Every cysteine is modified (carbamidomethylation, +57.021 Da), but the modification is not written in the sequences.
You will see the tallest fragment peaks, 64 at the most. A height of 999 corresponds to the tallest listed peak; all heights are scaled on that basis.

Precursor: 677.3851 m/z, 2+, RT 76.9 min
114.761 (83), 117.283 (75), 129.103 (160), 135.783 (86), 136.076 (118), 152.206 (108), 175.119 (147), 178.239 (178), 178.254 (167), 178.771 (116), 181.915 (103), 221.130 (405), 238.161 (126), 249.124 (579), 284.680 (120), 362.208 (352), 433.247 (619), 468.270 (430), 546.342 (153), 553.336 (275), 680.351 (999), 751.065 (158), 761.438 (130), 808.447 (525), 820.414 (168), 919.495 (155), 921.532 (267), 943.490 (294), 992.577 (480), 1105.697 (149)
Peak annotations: 175.119 -> y1, 221.130 -> a2, 249.124 -> b2, 362.208 -> b3, 433.247 -> b4, 468.270 -> y4, 680.351 -> y6, 808.447 -> y7, 921.532 -> y8, 992.577 -> y9
Proposed peptide: TFIAIKPDGVHR [near certain, 99%]
Modified residues: none | Formula: C62H100N18O16 | Precursor error: -0.6 ppm | Explained intensity: 62% | Cleavages seen: 7 of 11 | Protein's organism: Caenorhabditis elegans | Neutral mass: 1352.756 Da | Residues the ladder does not order: T1-F2, P7-D8, G9-H11

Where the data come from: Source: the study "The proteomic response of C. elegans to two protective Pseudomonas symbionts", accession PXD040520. Sample origin: Caenorhabditis elegans. The enzyme used for digestion was trypsin. Run on Orbitrap Fusion Lumos, fragmented with HCD.